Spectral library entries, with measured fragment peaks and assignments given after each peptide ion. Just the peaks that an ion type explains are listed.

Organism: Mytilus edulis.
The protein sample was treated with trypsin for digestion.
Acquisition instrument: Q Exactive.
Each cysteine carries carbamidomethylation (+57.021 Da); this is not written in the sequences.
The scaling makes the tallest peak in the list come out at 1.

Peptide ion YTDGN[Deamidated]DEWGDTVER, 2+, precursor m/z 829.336
• pic 136.076 / 1.00 [Y immonium]
• pic 676.325 / 0.91 [y6]
• pic 862.402 / 0.79 [y7]
• pic 504.277 / 0.62 [y4]
• pic 1279.516 / 0.61 [y11 M+1]
• pic 237.122 / 0.60 [a2]
• pic 991.444 / 0.57 [y8]
• pic 175.119 / 0.57 [y1]
• pic 1278.518 / 0.54 [y11]
• pic 1106.471 / 0.43 [y9]
• pic 1221.507 / 0.38 [y10]
• pic 1393.551 / 0.38 [y12]
• pic 265.118 / 0.23 [b2]
• pic 1495.615 / 0.17 [y13 M+1]
• pic 1494.600 / 0.14 [y13]
• pic 619.304 / 0.11 [y5]
• pic 362.134 / 0.10 [b3-H2O]
Probability: 98%

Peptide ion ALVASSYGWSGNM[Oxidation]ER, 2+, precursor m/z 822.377
• pic 185.128 / 1.00 [b2]
• pic 888.393 / 0.72 [y8-CH4SO]
• pic 157.133 / 0.63 [a2]
• pic 952.389 / 0.58 [y8]
• pic 1225.520 / 0.57 [y11-CH4SO]
• pic 284.196 / 0.54 [b3]
• pic 1296.559 / 0.48 [y12-CH4SO]
• pic 709.291 / 0.42 [y6]
• pic 1138.484 / 0.37 [y10-CH4SO]
• pic 1051.455 / 0.36 [y9-CH4SO]
• pic 645.292 / 0.33 [y6-CH4SO]
• pic 1290.515 / 0.28 [y11 M+1]
• pic 1289.512 / 0.26 [y11]
• pic 1116.450 / 0.26 [y9 M+1]
• pic 1115.455 / 0.24 [y9]
• pic 1361.554 / 0.24 [y12 M+1]
• pic 1360.549 / 0.23 [y12]
• pic 831.368 / 0.21 [y7-CH4SO]
• pic 895.370 / 0.21 [y7]
• pic 622.256 / 0.20 [y5]
• pic 1202.484 / 0.20 [y10]
• pic 558.264 / 0.17 [y5-CH4SO]
• pic 175.118 / 0.15 [y1]
• pic 355.232 / 0.15 [b4]
• pic 136.075 / 0.13 [Y immonium]
• pic 171.112 / 0.13 [VA internal]
• pic 1396.628 / 0.09 [y13-CH4SO M+1]
• pic 1395.629 / 0.09 [y13-CH4SO]
• pic 159.091 / 0.08 [W immonium]
• pic 159.076 / 0.07 [AS internal]
• pic 143.117 / 0.06 [VA-CO internal]
• pic 565.232 / 0.05 [y4]
• pic 1555.683 / 0.03 [y14-NH3]
• pic 258.144 / 0.03 [VAS internal]
• pic 371.226 / 0.03 [LVAS internal]
• pic 327.238 / 0.03 [a4]
Probability: 99%